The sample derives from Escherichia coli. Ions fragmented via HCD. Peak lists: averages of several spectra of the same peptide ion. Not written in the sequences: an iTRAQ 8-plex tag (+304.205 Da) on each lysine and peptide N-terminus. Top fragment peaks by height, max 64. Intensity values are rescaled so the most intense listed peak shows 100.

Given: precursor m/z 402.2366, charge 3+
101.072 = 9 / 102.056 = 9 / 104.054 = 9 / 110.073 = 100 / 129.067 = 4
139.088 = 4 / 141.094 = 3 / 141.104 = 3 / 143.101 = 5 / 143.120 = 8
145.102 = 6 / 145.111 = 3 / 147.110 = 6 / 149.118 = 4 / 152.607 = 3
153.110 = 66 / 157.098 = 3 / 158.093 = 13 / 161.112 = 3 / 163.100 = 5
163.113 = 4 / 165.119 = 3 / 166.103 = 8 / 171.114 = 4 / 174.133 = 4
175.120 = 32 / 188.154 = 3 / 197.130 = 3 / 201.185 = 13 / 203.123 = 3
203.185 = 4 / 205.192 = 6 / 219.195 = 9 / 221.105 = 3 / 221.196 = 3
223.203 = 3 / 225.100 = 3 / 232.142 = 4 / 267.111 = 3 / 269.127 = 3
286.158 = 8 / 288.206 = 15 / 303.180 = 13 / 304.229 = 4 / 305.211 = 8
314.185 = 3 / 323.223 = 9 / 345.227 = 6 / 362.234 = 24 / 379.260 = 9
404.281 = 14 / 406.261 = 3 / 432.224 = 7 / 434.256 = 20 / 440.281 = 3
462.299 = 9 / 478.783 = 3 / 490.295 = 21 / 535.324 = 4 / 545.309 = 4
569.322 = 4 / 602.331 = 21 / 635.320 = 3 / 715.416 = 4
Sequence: GQIGLEQR
Estimated probability: 99%
Modified residues: only the fixed ones
Intensity explained: 29%
Backbone bonds with an ion: 7 of 7
Source protein: Cytochrome bo(3) ubiquinol oxidase subunit 2 (cyoA, P0ABJ1)
Organism: Escherichia coli
Interpreted peaks:
Q immonium	101.072
E immonium	102.056
y1-NH3	158.093
y1	175.120
y2	303.180
whole tag	305.211
b1	362.234
y3	432.224
a2	462.299
b2	490.295
y4	545.309
y5	602.331
y6	715.416